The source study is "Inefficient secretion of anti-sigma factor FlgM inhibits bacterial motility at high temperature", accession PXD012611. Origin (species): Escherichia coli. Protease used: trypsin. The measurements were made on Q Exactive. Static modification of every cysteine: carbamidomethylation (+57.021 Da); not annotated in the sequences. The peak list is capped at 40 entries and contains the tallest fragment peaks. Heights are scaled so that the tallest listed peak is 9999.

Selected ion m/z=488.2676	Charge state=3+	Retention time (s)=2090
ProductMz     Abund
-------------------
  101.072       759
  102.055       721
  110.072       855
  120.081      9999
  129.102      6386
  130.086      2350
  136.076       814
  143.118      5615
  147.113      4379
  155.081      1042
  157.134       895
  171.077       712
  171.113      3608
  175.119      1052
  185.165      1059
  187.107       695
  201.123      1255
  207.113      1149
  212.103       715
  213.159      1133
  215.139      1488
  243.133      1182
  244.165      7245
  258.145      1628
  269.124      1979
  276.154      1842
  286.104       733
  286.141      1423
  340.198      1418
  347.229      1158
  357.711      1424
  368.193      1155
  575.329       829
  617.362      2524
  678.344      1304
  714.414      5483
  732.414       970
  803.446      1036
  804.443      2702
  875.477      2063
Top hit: VKN[Deamidated]TSFAPGNVSIK [85%]
PTMs: deamidation on N3 | Formula: C65H107N17O21 | Bonds covered: 5 of 13 | Protein match: Acetyl-coenzyme A synthetase (acs, Q8X5T5) | Position in protein: 55-68 | Organism: Escherichia coli | Order not shown by the fragments: V1-F6, G9-V11, S12-I13
What each peak is: 120.081 is imm(F) | 129.102 is y1-H2O | 130.086 is y1-NH3 | 147.113 is y1 | 215.139 is y4-NH3^2+ | 269.124 is int. PGN | 347.229 is y3 | 357.711 is y7^2+ | 368.193 is int. PGNV | 617.362 is y6 | 678.344 is b6 | 714.414 is y7